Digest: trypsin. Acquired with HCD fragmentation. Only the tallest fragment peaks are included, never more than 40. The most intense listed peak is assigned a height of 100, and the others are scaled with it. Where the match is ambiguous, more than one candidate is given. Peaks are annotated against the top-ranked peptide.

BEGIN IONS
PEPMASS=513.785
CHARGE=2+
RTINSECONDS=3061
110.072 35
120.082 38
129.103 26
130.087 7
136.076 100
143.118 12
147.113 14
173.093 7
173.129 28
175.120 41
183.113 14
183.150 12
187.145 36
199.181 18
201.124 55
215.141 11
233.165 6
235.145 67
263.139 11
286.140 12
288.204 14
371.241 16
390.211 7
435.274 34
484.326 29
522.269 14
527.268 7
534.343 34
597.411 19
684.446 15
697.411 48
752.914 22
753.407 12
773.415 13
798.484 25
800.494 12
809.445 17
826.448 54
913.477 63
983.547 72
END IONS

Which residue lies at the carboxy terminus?
The residue is arginine (R).

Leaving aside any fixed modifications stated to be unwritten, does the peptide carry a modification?
No.

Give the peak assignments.
120.082: imm(F)
136.076: imm(Y)
173.129: a2
175.120: y1
183.113: b2-H2O
201.124: b2
235.145: internal YV-CO
263.139: internal YV
288.204: y2
435.274: y3
534.343: y4
697.411: y5
826.448: y6
913.477: y7

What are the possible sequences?
LSEYVFLR [99%]

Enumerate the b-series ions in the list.
b2.